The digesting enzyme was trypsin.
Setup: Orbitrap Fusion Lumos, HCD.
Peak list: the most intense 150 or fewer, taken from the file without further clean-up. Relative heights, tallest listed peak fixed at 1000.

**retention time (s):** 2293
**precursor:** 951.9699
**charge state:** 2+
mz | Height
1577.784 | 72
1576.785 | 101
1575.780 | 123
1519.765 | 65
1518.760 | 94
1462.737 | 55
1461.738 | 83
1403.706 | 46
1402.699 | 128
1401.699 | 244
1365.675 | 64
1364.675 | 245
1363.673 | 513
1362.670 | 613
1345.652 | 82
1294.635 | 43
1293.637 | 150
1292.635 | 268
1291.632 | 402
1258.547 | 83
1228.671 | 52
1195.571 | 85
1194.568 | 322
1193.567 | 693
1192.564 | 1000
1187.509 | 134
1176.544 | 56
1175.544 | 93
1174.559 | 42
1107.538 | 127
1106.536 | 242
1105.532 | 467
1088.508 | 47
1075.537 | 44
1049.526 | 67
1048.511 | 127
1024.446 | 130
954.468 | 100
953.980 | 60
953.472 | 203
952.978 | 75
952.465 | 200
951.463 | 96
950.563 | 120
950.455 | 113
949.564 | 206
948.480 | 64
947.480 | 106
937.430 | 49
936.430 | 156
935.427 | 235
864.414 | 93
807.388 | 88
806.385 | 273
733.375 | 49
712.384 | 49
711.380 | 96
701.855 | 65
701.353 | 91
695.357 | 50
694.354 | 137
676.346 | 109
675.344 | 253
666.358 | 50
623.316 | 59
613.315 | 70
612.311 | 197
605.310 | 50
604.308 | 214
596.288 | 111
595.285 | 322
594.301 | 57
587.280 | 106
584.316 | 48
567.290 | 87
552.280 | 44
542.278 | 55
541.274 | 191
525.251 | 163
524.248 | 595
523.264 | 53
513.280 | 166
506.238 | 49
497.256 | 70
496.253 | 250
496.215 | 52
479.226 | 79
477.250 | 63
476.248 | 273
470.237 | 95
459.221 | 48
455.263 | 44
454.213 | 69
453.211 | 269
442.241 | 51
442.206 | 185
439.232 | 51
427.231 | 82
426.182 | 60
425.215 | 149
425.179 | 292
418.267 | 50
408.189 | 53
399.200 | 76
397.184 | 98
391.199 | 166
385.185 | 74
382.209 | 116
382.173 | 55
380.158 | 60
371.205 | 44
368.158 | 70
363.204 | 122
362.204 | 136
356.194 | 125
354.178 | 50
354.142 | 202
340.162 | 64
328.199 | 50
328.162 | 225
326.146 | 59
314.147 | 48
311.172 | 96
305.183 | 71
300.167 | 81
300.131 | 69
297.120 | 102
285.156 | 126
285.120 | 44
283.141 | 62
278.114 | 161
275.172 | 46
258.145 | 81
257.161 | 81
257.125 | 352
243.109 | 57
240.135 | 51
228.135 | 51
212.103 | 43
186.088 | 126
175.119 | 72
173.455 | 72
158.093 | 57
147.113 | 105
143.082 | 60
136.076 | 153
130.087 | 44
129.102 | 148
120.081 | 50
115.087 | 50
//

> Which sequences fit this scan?
AANAGGVAVSGLEMAQNSQK
Posterior probability: 99%

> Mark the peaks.
y1 at 147.113 | y2 at 275.172 | y3 at 362.204 | y4 at 476.248 | y5 at 604.308 | y6 at 675.344 | y7 at 806.385 | y8 at 935.427 | y9 at 1048.511 | y10 at 1105.532 | y11 at 1192.564 | y12 at 1291.632 | y13 at 1362.670 | y14 at 1461.738 | y15 at 1518.760 | y16 at 1575.780 | b2 at 143.082 | b3 at 257.125 | b4 at 328.162 | b5 at 385.185 | b6 at 442.206 | b7 at 541.274 | b8 at 612.311 | b9 at 711.380 | y1-H2O at 129.102 | y1-NH3 at 130.087 | y2-H2O at 257.161 | y2-NH3 at 258.145 | y4-NH3 at 459.221 | y5-NH3 at 587.280 | y10-NH3 at 1088.508 | y11-H2O at 1174.559 | y11-NH3 at 1175.544 | y13-NH3 at 1345.652 | b5-NH3 at 368.158 | b6-NH3 at 425.179 | b7-H2O at 523.264 | b7-NH3 at 524.248 | b8-H2O at 594.301 | b8-NH3 at 595.285 | b9-NH3 at 694.354 | a2 at 115.087 | a4 at 300.167 | a7 at 513.280 | a8 at 584.316 | internal AN-CO at 158.093 | internal AN at 186.088 | internal GVA at 228.135 | internal QN at 243.109 | internal AGGV at 285.156 | internal NAGG at 300.131 | internal AQN at 314.147 | b6-NH3 M+1 at 426.182 | y4 M+1 at 477.250 | b7-NH3 M+1 at 525.251 | b7 M+1 at 542.278 | b8-NH3 M+1 at 596.288 | y5 M+1 at 605.310 | b8 M+1 at 613.315 | y6 M+1 at 676.346 | b9-NH3 M+1 at 695.357 | b9 M+1 at 712.384 | y7 M+1 at 807.388 | y8 M+1 at 936.430 | y8 M+2 at 937.430 | y10 M+1 at 1106.536 | y10 M+2 at 1107.538 | y11-NH3 M+1 at 1176.544 | y11 M+1 at 1193.567 | y11 M+2 at 1194.568 | y11 M+3 at 1195.571 | y12 M+1 at 1292.635 | y12 M+2 at 1293.637 | y12 M+3 at 1294.635 | y13 M+1 at 1363.673 | y13 M+2 at 1364.675 | y13 M+3 at 1365.675 | y14 M+1 at 1462.737 | y15 M+1 at 1519.765 | y16 M+1 at 1576.785 | y16 M+2 at 1577.784

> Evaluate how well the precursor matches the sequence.
Theoretical m/z = 951.9705, thus error = -0.7 ppm.